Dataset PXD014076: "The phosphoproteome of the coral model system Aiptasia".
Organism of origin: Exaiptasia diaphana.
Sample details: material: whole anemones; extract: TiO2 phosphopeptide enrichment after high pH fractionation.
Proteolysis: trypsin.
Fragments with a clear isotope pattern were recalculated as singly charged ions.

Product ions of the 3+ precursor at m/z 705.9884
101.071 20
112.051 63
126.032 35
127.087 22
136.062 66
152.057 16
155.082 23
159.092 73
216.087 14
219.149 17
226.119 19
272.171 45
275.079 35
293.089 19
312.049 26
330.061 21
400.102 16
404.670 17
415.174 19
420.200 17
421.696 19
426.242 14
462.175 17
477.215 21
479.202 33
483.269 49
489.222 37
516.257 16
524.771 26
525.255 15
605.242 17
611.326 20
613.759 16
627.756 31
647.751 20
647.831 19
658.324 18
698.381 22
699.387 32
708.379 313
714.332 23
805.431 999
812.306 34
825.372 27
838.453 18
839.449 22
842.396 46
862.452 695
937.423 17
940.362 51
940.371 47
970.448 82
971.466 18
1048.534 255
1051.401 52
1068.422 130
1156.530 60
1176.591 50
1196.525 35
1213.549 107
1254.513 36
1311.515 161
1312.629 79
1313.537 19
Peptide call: GPQHS(+79.97)PQQQWGPPQGGPPR 0.99
Molecular formula: C89H131N30O29P
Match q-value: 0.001
Assignments:
y8 805.431
y9 862.452
y7 708.379
y10 1048.534
b11 1311.515
b9 1068.422
b11-H3PO4 1213.549
b9-H3PO4 970.448
immonium W 159.092
b10-H3PO4 1156.530
b9-NH3 1051.401
y11 1176.591
y5 483.269
b8 940.371
b8-H3PO4 842.396
y2 272.171
b5-H3PO4 489.222
b10 1254.513
b7 812.306
b10^2 627.756
b16-H3PO4^2 825.372
y10^2 524.771
b2 155.082
b7-H3PO4 714.332
a2 127.087
b11-NH3^2 647.751
immonium Q 101.071
y6 611.326
PQ internal 226.119
b8-H3PO4^2 421.696
b8-NH3^2 462.175
b4 420.200
y10-NH3^2 516.257
y4 426.242